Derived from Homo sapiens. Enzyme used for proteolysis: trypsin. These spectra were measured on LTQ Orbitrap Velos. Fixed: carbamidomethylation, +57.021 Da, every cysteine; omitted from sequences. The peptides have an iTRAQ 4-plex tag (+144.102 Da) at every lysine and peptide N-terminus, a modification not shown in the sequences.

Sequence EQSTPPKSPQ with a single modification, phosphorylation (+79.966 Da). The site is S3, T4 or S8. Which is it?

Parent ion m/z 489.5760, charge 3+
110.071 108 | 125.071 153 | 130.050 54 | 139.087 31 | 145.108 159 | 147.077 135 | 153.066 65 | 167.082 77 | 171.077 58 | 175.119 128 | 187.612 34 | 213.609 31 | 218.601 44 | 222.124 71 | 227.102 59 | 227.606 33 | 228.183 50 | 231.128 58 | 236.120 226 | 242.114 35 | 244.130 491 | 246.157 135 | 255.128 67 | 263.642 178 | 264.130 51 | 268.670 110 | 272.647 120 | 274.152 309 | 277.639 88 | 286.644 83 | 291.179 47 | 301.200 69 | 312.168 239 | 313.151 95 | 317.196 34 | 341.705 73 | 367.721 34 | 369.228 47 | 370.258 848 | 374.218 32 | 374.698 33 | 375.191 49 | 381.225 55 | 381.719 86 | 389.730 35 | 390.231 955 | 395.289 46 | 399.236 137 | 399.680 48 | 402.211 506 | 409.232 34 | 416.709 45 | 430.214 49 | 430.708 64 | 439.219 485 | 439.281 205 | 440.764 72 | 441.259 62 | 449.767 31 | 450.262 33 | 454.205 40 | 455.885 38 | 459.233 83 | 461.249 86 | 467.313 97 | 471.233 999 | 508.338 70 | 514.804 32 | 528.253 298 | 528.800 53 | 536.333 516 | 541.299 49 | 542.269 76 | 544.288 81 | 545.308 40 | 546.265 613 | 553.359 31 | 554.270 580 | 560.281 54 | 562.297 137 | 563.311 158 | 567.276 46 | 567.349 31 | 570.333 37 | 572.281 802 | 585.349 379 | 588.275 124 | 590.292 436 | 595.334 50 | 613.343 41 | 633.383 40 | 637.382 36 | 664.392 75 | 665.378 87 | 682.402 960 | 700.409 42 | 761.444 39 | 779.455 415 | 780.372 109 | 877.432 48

Checked against y6++ at 439.219, b4+ at 590.292 and y5+ at 780.372: S8 fits, no fit for T4. On the basis of y6++ at 439.219, b4+ at 590.292 and y5+ at 780.372, the site that fits is S8, not S3. Answer: S8 (EQSTPPKS[Phospho]PQ).

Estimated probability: 99%
Labelled peaks:
130.050,y1-NH3+
145.108,tag ion
147.077,y1+
227.102,y2-NH3+
244.130,y2+
246.157,a1+
274.152,b1+
313.151,y3-H3PO4+
341.705,y5-H3PO4++
370.258,PK internal
374.218,a2+
390.231,y6-H3PO4++
402.211,b2+
430.214,y6-H2O++
430.708,y6-NH3++
439.219,y6++
461.249,a3+
467.313,PPK internal
471.233,b3-H2O+
528.800,b7++
562.297,a4+
563.311,b8-H3PO4++
572.281,b4-H2O+
585.349,y4-H3PO4+
590.292,b4+
682.402,y5-H3PO4+
779.455,y6-H3PO4+
780.372,y5+
877.432,y6+